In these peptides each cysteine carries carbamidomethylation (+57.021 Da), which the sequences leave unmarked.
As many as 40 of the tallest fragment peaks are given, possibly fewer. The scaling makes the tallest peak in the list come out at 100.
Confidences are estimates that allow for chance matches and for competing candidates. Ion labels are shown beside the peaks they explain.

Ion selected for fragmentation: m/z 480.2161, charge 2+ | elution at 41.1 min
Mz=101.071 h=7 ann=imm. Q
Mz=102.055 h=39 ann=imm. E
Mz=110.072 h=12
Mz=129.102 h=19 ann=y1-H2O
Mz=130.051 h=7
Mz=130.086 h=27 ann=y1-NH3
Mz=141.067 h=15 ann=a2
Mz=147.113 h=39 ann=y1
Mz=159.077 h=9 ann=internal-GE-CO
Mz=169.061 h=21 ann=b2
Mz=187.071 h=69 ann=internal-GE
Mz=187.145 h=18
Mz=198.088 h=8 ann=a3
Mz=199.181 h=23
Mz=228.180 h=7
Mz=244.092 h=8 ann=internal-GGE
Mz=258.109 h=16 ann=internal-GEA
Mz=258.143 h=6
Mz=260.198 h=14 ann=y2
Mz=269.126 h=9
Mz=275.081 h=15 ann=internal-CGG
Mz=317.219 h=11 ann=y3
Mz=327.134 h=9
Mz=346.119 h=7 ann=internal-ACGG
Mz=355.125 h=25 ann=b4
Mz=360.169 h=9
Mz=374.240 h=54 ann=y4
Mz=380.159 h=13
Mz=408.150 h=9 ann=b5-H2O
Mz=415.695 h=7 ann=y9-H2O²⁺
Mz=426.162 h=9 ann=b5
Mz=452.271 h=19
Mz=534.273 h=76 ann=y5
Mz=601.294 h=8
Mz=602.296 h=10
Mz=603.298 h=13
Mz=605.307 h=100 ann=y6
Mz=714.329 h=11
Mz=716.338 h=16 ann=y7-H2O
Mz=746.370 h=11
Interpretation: [-17.0265]-QGGEACGGIK, 99%
Mods: cyclisation to pyroglutamate on the N-terminus
Chemical formula: C38H62N12O15S
Cleavages seen: 7 of 9
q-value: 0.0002
Protein match: Holocytochrome-c1 synthase (CYT2, Q00873)
Protein's organism: Saccharomyces cerevisiae

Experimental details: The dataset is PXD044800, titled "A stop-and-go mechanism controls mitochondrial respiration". organism=Saccharomyces cerevisiae. Sample conditions: material: mitochondria. Digest: trypsin. Note that the instrument was Orbitrap Exploris 480.